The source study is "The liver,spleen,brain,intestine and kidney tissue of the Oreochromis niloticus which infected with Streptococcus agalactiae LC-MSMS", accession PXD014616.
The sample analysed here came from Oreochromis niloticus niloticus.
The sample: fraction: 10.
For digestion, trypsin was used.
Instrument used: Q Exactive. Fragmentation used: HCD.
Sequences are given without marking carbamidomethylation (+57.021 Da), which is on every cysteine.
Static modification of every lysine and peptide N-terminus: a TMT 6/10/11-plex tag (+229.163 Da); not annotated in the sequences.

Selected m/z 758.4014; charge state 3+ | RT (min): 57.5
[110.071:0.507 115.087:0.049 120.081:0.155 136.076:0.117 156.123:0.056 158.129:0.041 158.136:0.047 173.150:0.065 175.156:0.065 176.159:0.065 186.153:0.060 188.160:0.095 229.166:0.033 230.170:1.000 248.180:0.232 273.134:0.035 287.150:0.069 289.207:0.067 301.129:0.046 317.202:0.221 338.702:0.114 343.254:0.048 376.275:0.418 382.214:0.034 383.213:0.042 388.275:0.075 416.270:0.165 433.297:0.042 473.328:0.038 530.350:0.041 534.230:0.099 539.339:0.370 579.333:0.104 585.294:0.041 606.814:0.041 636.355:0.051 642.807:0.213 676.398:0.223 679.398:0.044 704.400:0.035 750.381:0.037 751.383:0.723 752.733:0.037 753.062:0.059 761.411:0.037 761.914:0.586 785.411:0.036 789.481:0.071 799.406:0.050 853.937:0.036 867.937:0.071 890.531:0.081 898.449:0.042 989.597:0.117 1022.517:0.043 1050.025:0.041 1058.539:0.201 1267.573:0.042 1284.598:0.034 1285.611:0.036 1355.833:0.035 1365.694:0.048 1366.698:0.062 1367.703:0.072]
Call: SVYGDFRDDVTLHYK
Probability correct: 99%
Modifications: only the fixed ones
Formula: C98[13C]8H159N23[15N]2O30
Precursor error: -3.1 ppm
Matched intensity: 76%
Bond coverage: 13 of 14
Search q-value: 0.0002
Residues whose order the peaks leave open: R7-D8
Peak labels: 376.275 y1 +K, 539.339 y2 +Y, 676.398 y3 +H, 338.702 y3++, 789.481 y4 +L, 890.531 y5 +T, 989.597 y6 +V, 761.914 y10++, 317.202 b1 +S, 416.270 b2 +V, 579.333 b3 +Y, 636.355 b4 +G, 751.383 b5 +D, 898.449 b6 +F, 585.294 b8++ +RD, 1284.598 b9 +D, 642.807 b9++, 799.406 b12++ +VTL, 867.937 b13++ +H, 1267.573 b9-NH3, 289.207 a1, 388.275 a2, 752.733 p-NH3+++, 273.134 internal HY-CO, 301.129 internal HY, 534.230 internal DFRD, 110.071 imm(H), 120.081 imm(F), 136.076 imm(Y), 230.170 intact tag, 753.062 p-NH3+++ iso1, 1285.611 b9 iso1